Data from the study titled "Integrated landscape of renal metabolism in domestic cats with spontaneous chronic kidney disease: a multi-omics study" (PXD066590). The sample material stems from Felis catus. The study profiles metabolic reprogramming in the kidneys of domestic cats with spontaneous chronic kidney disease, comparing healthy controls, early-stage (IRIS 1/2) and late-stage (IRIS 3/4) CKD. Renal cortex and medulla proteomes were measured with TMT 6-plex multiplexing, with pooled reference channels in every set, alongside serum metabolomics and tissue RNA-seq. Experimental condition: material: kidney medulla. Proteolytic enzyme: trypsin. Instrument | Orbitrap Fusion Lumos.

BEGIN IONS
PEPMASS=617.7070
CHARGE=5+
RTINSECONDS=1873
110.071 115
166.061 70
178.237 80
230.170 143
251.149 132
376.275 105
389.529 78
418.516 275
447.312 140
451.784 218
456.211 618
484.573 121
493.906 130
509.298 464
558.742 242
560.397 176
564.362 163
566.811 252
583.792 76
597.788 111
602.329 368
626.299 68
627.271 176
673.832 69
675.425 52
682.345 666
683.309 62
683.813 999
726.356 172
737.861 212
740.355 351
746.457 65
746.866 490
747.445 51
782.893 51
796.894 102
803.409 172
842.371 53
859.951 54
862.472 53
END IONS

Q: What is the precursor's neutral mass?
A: 3083.499 Da, found by subtracting 1.00728 from the m/z and multiplying the difference by 5.

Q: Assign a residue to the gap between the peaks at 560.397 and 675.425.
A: A residue mass of 115.027, that of aspartate (D), matches the observed gap of 115.028.

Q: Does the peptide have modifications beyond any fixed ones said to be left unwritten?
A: Yes, this peptide has a TMT 6/10/11-plex tag on K3, carbamidomethylation on C5, carbamidomethylation on C6, carbamidomethylation on C13 and a TMT 6/10/11-plex tag on K22.

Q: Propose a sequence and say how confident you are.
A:
#1 IHK(tmt)EC(cam)C(cam)HGDLLEC(cam)ADDRADLAK(tmt) - very high, 99%

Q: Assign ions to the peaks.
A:
| m/z | ion |
|---|---|
| 683.813 | b9++ |
| 682.345 | y10++ |
| 456.211 | b9+++ |
| 746.866 | y11++ |
| 509.298 | y7++ |
| 602.329 | y9++ |
| 740.355 | b10++ |
| 566.811 | y8++ |
| 451.784 | y6++ |
| 737.861 | y11-H2O++ |
| 560.397 | y3 |
| 803.409 | y12++ |
| 230.170 | whole tag |
| 447.312 | y2 |
| 251.149 | b2 |
| 493.906 | b10+++ |
| 110.071 | H immonium |
| 597.788 | b7++ |
| 376.275 | y1 |
| 796.894 | b11++ |
| 673.832 | y10-NH3++ |
| 626.299 | b8++ |
| 746.457 | y5 |
| 859.951 | y13++ |
| 842.371 | b19+++ |
| 675.425 | y4 |